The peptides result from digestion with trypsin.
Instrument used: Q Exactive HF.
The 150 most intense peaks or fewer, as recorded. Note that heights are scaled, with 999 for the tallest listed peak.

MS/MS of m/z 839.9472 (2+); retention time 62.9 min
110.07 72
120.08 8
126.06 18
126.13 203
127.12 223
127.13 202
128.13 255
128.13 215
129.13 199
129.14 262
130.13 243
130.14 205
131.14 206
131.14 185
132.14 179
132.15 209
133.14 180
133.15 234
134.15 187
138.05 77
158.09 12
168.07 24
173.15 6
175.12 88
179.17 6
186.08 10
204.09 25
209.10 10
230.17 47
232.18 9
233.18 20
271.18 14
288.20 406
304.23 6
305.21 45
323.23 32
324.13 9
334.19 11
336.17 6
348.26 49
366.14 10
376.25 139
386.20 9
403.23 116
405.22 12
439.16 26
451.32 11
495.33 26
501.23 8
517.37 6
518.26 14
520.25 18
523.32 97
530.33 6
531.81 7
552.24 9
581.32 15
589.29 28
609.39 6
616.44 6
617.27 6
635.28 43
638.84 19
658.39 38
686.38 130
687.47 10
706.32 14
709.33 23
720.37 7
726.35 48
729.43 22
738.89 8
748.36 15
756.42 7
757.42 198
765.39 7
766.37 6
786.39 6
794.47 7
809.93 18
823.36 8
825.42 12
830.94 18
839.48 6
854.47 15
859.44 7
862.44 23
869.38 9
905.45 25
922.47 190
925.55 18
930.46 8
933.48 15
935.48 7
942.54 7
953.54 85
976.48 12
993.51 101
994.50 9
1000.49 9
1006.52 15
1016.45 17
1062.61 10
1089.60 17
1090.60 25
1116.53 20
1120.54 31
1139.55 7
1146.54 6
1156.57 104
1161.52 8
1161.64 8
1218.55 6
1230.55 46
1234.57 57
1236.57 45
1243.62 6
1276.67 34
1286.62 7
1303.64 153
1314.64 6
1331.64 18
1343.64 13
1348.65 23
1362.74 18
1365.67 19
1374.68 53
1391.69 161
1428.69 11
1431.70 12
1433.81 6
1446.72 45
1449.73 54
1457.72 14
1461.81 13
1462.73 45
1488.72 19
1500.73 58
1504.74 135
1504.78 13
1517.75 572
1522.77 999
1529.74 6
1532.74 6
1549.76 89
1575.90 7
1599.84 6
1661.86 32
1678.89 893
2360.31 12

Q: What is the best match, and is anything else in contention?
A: [TMTpro]-AFYAPVHADDLR (prob. 0.99)

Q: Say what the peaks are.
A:
immonium H: 110.07
immonium F: 120.08
reporter: 126.13
reporter: 127.12
reporter: 127.13
reporter: 128.13
reporter: 128.13
reporter: 129.13
reporter: 129.14
reporter: 130.13
reporter: 130.14
reporter: 131.14
reporter: 131.14
reporter: 132.14
reporter: 132.15
reporter: 133.14
reporter: 133.15
reporter: 134.15
y1-NH3+: 158.09
y1+: 175.12
y2-NH3+: 271.18
y2+: 288.20
cleaved tag: 305.21
int. HAD: 324.13
int. PVH: 334.19
a1+: 348.26
b1+: 376.25
y3-NH3+: 386.20
y3+: 403.23
int. APVH: 405.22
int. HADD: 439.16
a2+: 495.33
y4-NH3+: 501.23
y4+: 518.26
int. PVHAD: 520.25
b2+: 523.32
b8++: 581.32
y5+: 589.29
int. PVHADD: 635.28
b9++: 638.84
a3+: 658.39
b3+: 686.38
y6-NH3+: 709.33
y6+: 726.35
a4+: 729.43
b4+: 757.42
y7+: 825.42
parent-H2O++: 830.94
b5+: 854.47
y8-NH3+: 905.45
y8+: 922.47
a6+: 925.55
b6+: 953.54
y9-NH3+: 976.48
y9+: 993.51
a7+: 1062.61
b7+: 1090.60
y10-NH3+: 1139.55
y10+: 1156.57
b8+: 1161.64
b9+: 1276.67
y11-NH3+: 1286.62
y11+: 1303.64
b10+: 1391.69
b11+: 1504.78
parent+: 1678.89

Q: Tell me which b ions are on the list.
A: b1, b2, b3, b4, b5, b6, b7, b8, b9, b10 and b11.

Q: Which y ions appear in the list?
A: y1, y2, y3, y4, y5, y6, y7, y8, y9, y10 and y11.